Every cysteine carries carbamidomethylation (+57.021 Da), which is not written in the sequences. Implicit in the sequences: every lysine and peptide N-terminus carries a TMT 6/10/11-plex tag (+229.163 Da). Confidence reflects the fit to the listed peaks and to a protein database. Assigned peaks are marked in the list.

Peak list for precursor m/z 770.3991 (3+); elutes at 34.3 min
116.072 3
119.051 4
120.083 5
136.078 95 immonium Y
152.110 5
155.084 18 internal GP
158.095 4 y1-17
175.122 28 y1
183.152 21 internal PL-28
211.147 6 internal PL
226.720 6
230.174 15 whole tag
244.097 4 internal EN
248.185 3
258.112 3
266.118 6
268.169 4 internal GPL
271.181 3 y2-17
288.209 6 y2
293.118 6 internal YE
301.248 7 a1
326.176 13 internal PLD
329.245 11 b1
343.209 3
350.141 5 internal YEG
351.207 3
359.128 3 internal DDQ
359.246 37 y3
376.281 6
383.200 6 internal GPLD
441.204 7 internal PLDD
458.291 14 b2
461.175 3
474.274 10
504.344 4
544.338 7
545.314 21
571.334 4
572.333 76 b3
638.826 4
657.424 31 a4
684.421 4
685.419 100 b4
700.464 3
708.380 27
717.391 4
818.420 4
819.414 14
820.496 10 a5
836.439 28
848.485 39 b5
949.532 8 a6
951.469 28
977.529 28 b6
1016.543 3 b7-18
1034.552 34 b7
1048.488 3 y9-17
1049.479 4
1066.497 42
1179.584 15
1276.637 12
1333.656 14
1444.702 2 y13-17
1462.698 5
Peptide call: VENLYEGPLDDQYANAIR (0.99)
Modifications: only the fixed ones | Monoisotopic mass: 2308.1538 Da | Precursor mass error: +9.4 ppm | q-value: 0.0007 | Organism: Arabidopsis thaliana | Measured neutral mass: 2308.175 Da | Residues whose order the peaks leave open: P8-N15

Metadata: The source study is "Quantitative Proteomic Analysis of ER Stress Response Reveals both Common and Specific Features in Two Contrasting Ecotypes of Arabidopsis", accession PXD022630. Sample: Arabidopsis thaliana. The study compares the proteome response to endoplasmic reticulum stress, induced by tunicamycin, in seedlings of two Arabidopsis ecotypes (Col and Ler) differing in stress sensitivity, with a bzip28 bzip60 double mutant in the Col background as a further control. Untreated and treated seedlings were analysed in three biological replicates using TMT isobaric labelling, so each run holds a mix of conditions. Sample conditions: material: whole seedlings. Digest: trypsin. Mass spectrometer: Q Exactive. Fragmentation method: HCD.